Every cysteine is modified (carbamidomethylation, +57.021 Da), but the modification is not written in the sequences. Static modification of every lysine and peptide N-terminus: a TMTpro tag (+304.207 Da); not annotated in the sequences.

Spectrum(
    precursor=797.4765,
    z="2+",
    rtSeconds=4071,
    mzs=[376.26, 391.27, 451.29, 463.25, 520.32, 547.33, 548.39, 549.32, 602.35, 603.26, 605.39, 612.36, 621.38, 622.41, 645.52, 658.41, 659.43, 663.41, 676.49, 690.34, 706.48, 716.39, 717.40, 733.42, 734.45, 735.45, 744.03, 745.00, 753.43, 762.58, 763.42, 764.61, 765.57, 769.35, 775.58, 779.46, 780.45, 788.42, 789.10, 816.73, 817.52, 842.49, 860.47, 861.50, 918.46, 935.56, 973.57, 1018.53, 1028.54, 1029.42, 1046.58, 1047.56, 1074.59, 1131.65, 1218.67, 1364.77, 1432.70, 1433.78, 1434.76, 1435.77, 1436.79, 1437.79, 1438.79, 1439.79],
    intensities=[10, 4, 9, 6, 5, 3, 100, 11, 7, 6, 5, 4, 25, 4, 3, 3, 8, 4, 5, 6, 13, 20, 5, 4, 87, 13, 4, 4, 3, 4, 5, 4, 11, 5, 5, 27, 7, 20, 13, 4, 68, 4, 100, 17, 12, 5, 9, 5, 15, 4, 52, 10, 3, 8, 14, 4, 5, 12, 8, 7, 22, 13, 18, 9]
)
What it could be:
1) ASGTLPSQPK (confidence 0.99)
Modifications: only the fixed ones | Elemental formula: C58[13C]14H122N14[15N]4O21 | Calculated monoisotopic mass: 1592.9383 Da | Precursor mass error: +0.1 ppm | Explained intensity: 66% | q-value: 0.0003 | From protein: Eukaryotic translation initiation factor 4E transporter (EIF4ENIF1, Q9NRA8) | Protein positions: 493-502 | Precursor neutral mass: 1592.938 Da | Order taken from the database: none
Identified fragments: 376.26 is b1, 451.29 is y1, 463.25 is b2, 520.32 is b3, 548.39 is y2, 549.32 is y2 M+1, 621.38 is b4, 622.41 is b4 M+1, 658.41 is y3-H2O, 659.43 is y3-NH3, 676.49 is y3, 706.48 is a5, 716.39 is b5-H2O, 717.40 is b5-H2O M+1, 734.45 is b5, 735.45 is b5 M+1, 763.42 is y4, 788.42 is prec-H2O^2, 842.49 is y5-H2O, 860.47 is y5, 861.50 is y5 M+1, 918.46 is b7, 973.57 is y6, 1028.54 is b8-H2O, 1029.42 is b8-H2O M+1, 1046.58 is b8, 1047.56 is b8 M+1, 1074.59 is y7, 1131.65 is y8, 1218.67 is y9

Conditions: The material is from Homo sapiens. The sample: strain: HEK293; material: streptavidin pulldown of cell lysate; extract: biotinylated proteins (BASU proximity labelling, streptavidin enrichment); mixed conditions: ZIKV sfRNA-BoxB or control RNA motif, Zika virus or mock infection. The protease used was trypsin. Instrument: Q Exactive HF (fragmentation by CID). Expect fragment mass errors of up to 0.5 m/z.